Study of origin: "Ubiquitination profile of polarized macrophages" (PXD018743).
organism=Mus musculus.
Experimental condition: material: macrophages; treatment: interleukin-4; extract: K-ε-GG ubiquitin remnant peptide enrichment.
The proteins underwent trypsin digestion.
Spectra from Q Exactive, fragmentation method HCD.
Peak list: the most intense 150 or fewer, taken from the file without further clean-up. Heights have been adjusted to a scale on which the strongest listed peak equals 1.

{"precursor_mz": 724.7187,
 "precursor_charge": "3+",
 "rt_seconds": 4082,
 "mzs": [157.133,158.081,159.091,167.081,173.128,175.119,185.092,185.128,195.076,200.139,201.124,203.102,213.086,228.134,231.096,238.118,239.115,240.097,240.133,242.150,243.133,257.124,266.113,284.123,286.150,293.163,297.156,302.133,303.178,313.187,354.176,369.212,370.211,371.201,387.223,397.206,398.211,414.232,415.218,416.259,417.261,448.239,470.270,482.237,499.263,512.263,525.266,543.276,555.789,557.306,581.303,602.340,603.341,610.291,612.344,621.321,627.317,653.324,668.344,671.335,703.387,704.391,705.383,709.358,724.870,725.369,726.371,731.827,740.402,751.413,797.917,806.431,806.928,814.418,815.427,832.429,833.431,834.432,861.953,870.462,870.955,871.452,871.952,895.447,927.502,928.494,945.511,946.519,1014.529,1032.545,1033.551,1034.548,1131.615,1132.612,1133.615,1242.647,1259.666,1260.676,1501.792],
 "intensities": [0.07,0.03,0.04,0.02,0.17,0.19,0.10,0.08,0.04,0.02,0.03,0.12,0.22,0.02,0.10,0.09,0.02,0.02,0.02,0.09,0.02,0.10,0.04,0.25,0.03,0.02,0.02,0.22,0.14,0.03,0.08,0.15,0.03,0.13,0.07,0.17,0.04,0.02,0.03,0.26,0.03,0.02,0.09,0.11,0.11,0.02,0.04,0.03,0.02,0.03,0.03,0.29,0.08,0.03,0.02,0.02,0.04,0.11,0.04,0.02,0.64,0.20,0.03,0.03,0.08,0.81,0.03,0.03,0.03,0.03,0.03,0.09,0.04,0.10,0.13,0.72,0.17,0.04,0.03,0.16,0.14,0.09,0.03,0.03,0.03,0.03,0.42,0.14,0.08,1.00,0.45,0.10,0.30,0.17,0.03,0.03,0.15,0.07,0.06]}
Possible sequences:
  ETALQQK[GG]QVSLETWLQR [99%]
Modifications: a diglycine remnant of ubiquitin on K7 | Precursor error: +0.4 ppm | Bond coverage: 15 of 16 | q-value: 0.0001 | Precursor neutral mass: 2171.134 Da
Annotated peaks:
  157.133 internal AL-CO
  159.091 immonium W
  173.128 internal SL-CO
  175.119 y1
  185.128 internal AL
  200.139 internal QV-CO
  201.124 internal SL
  203.102 a2
  213.086 b2-H2O
  228.134 internal QV
  231.096 b2
  242.150 internal LQ
  243.133 internal LE
  257.124 internal QQ
  284.123 b3-H2O
  286.150 y2-NH3
  293.163 y4-NH3++
  302.133 b3
  303.178 y2
  313.187 internal ALQ
  371.201 internal QK[GG]
  387.223 a4
  397.206 b4-H2O
  398.211 b4-H2O M+1
  414.232 internal TALQ
  415.218 b4
  416.259 y3
  417.261 y3 M+1
  448.239 b7-H2O++
  470.270 internal K[GG]QV
  499.263 internal QQK[GG]
  512.263 b8-H2O++
  525.266 b5-H2O
  543.276 b5
  557.306 y9-H2O++
  602.340 y4
  603.341 y4 M+1
  612.344 internal LQQK[GG]
  627.317 internal QQK[GG]Q
  653.324 b6-H2O
  671.335 b6
  703.387 y5
  704.391 y5 M+1
  751.413 y11++
  806.431 y12-H2O++
  806.928 y12-H2O++ M+1
  814.418 y6-H2O
  832.429 y6
  833.431 y6 M+1
  834.432 y6 M+2
  870.462 y13-H2O++
  927.502 y7-H2O
  928.494 y7-NH3
  945.511 y7
  946.519 y7 M+1
  1014.529 y8-H2O
  1032.545 y8
  1033.551 y8 M+1
  1034.548 y8 M+2
  1131.615 y9
  1132.612 y9 M+1
  1133.615 y9 M+2
  1242.647 y10-NH3
  1259.666 y10
  1260.676 y10 M+1
  1501.792 y11